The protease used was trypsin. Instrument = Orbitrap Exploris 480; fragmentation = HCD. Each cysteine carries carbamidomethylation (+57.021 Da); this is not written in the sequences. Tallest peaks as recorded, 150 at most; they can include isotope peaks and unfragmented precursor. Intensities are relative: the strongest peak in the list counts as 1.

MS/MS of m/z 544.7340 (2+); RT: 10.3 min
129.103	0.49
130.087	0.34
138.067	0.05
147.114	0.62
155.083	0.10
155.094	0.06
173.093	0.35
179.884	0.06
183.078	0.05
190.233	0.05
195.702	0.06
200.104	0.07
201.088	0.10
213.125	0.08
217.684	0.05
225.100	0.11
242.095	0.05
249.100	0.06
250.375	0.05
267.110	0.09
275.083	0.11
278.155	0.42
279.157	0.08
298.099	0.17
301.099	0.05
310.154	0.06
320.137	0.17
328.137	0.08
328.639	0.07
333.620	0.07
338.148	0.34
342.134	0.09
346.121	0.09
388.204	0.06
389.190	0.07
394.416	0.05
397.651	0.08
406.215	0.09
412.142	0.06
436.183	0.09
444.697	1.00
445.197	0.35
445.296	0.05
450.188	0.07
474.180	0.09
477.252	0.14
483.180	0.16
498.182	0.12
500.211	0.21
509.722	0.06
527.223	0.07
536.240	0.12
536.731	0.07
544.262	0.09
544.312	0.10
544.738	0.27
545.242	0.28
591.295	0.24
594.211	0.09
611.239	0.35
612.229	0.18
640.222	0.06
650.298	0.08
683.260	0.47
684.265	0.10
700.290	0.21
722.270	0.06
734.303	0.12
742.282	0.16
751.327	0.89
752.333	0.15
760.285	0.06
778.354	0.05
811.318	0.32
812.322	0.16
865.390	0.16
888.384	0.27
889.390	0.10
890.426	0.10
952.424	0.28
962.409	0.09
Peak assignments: 147.114 (y1) | 278.155 (y2) | 406.215 (y3) | 477.252 (y4) | 591.295 (y5) | 751.327 (y6) | 888.384 (y7) | 444.697 (y7^2+) | 201.088 (b2) | 338.148 (b3) | 498.182 (b4) | 612.229 (b5) | 683.260 (b6) | 342.134 (b6^2+) | 811.318 (b7) | 129.103 (y1-H2O) | 130.087 (y1-NH3) | 388.204 (y3-H2O) | 389.190 (y3-NH3) | 734.303 (y6-NH3) | 436.183 (y7-NH3^2+) | 500.211 (y8-H2O^2+) | 183.078 (b2-H2O) | 320.137 (b3-H2O) | 594.211 (b5-H2O) | 298.099 (b5-NH3^2+) | 333.620 (b6-NH3^2+) | 397.651 (b7-NH3^2+) | 173.093 (a2) | 310.154 (a3) | 544.738 (prec^2+) | 200.104 (int. AQ) | 249.100 (int. EH-H2O) | 267.110 (int. EH) | 275.083 (int. CN) | 346.121 (int. CNA) | 412.142 (int. HCN) | 474.180 (int. CNAQ) | 483.180 (int. HCNA) | 279.157 (y2 M+1) | 445.197 (y7^2+ M+1) | 545.242 (prec^2+ M+1) | 684.265 (b6 M+1) | 752.333 (y6 M+1) | 812.322 (b7 M+1) | 889.390 (y7 M+1)
Likeliest peptide: AEHCNAQMK
Confidence in the match: 99%
Competing matches: n/a
Mods: only the fixed ones
Formula: C42H69N15O15S2
Monoisotopic mass: 1087.4539 Da
Precursor error: -0.4 ppm
Intensity explained: 75%
Cleavages seen: 7 of 8